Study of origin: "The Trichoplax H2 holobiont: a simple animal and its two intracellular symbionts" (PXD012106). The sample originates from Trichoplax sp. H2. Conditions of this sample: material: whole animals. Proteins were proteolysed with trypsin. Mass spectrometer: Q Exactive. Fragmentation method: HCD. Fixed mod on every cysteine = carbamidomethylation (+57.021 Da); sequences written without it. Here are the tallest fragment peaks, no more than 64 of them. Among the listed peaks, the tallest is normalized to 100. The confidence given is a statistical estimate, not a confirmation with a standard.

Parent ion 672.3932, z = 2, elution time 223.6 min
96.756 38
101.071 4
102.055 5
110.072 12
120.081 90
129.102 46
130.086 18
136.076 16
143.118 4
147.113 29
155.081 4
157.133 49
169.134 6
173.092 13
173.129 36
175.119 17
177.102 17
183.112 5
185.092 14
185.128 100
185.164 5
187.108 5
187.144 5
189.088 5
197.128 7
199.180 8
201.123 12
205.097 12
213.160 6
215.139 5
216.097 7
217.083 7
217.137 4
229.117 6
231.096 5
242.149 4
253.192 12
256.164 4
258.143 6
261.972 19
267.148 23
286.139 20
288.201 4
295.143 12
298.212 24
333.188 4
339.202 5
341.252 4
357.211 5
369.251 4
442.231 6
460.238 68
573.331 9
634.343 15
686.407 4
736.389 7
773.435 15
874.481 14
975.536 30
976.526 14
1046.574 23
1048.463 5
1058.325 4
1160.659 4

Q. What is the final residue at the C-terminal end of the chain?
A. It is lysine (K).

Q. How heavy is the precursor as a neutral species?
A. That works out to 1342.772 Da: (m/z − 1.00728) × 2.

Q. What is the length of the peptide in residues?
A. Number of residues: 13.

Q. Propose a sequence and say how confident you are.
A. IALATTSLLPTDK
How sure: secure

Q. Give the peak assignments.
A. 147.113 [y1+] | 460.238 [y4+] | 573.331 [y5+] | 686.407 [y6+] | 773.435 [y7+] | 874.481 [y8+] | 975.536 [y9+] | 1046.574 [y10+] | 185.128 [b2+] | 298.212 [b3+] | 369.251 [b4+] | 129.102 [y1-H2O+] | 130.086 [y1-NH3+] | 442.231 [y4-H2O+] | 157.133 [a2+] | 341.252 [a4+] | 256.164 [int(ALA)] | 357.211 [int(ALAT)]

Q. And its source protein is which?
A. 26S proteasome non-ATPase regulatory subunit 8 (TRIADDRAFT_38408, B3SAL4, Trichoplax adhaerens), residues 39 to 51.

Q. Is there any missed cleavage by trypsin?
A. The peptide contains none.

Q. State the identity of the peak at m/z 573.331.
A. m/z 573.331 is assigned as y5+, that is, the last 5 residues (LPTDK), charge 1+.

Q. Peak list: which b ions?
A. b2, b3 and b4.